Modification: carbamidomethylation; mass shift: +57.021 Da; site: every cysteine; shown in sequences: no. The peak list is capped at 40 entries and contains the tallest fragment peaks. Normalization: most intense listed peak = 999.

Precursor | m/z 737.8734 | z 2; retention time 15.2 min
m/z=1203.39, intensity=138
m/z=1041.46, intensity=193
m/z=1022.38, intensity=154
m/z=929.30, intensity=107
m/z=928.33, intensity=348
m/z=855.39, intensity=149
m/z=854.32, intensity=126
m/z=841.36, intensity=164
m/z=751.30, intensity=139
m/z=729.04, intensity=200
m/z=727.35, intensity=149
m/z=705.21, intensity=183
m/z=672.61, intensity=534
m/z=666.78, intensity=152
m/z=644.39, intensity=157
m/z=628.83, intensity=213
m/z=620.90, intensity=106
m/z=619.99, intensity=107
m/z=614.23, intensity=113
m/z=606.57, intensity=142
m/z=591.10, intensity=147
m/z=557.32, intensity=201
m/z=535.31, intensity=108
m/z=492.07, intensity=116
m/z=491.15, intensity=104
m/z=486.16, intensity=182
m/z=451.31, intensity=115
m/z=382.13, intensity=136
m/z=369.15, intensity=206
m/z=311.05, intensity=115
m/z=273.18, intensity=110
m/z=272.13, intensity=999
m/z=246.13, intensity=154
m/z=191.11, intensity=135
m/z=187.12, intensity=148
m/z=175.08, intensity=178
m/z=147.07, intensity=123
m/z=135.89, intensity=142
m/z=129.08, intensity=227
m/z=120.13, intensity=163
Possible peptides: {"AFSQLSNLQSHSR": "99%"}
Modified residues: none
Explained intensity: 31%
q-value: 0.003
Neutral mass: 1473.732 Da
Fragment matches:
Imm-F 120.13
y1 175.08
a2 191.11
y3-NH3 382.13
y4 486.16
y5 614.23
y11^2+ 628.83
y6 727.35
prec-H2O^2+ 729.04
y7 841.36
y8 928.33
y8 isotope 929.30
y9 1041.46

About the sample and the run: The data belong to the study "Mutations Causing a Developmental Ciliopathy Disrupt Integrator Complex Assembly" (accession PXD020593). The study covers Drosophila melanogaster and Homo sapiens. For digestion, trypsin was used. Instrument | Orbitrap Fusion. Expect fragment mass errors of up to 0.5 m/z.